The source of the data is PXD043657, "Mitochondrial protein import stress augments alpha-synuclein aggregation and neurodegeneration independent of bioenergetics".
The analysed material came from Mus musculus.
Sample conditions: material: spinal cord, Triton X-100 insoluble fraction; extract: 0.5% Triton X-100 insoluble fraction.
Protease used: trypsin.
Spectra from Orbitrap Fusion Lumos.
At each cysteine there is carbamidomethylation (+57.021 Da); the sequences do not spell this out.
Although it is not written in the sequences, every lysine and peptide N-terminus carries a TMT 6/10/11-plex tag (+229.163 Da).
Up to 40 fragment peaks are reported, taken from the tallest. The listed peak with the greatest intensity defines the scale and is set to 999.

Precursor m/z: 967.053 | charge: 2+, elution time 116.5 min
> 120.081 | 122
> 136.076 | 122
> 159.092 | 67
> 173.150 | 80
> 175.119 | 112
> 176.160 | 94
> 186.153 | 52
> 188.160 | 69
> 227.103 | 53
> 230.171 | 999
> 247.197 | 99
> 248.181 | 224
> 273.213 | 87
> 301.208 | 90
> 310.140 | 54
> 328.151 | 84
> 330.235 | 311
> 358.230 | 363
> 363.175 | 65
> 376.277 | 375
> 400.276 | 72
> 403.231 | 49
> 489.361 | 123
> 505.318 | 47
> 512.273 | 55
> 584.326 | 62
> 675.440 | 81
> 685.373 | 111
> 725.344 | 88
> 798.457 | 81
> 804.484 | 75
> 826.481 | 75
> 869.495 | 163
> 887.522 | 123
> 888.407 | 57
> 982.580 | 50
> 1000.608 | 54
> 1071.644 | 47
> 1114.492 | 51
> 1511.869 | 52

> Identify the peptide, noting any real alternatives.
{"QPETLAIM[Oxidation]EWLK": "99%"}

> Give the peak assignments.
{"376.277": "y1", "489.361": "y2", "675.440": "y3", "804.484": "y4", "358.230": "b1", "584.326": "b3", "685.373": "b4", "798.457": "b5", "869.495": "b6", "982.580": "b7", "887.522": "y5-CH4SO", "1000.608": "y6-CH4SO", "1071.644": "y7-CH4SO", "1511.869": "y11-CH4SO", "330.235": "a1", "310.140": "internal-PET-H2O", "328.151": "internal-PET", "512.273": "internal-PETLA", "159.092": "imm. W", "230.171": "intact tag"}

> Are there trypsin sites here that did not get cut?
Missed cleavages: none.